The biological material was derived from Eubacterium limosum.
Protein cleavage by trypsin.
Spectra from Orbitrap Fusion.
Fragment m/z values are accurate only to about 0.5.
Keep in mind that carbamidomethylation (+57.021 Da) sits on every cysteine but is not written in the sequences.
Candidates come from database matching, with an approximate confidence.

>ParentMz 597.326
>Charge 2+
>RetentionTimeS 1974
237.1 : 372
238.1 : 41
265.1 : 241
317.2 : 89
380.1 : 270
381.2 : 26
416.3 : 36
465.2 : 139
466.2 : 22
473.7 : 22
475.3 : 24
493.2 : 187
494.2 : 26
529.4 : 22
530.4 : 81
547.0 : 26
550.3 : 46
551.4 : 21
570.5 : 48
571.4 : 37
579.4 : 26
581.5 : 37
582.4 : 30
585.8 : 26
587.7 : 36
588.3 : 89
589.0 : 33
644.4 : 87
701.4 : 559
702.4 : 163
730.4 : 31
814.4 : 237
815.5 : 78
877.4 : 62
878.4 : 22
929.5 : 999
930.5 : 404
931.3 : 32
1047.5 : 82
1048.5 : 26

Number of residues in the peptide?
11 residues long.

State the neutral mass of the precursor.
Neutral mass: 1192.637 Da; formula: (m/z − 1.00728) × 2.

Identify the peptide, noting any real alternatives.
1) TYDIGDIVGIK [0.99]

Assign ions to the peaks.
317.2 y3 | 416.3 y4 | 529.4 y5 | 644.4 y6 | 701.4 y7 | 814.4 y8 | 929.5 y9 | 547.0 y10++ | 265.1 b2 | 380.1 b3 | 493.2 b4 | 550.3 b5 | 877.4 b8 | 1047.5 b10 | 475.3 b4-H2O | 237.1 a2 | 465.2 a4 or y9++ | 588.3 p-H2O++ | 381.2 b3 iso1 | 494.2 b4 iso1 | 551.4 b5 iso1 | 702.4 y7 iso1 | 815.5 y8 iso1 | 878.4 b8 iso1 | 930.5 y9 iso1 | 1048.5 b10 iso1

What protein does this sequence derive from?
Lysine--tRNA ligase (lysS, A0AAC9QSX8), residues 98 to 108.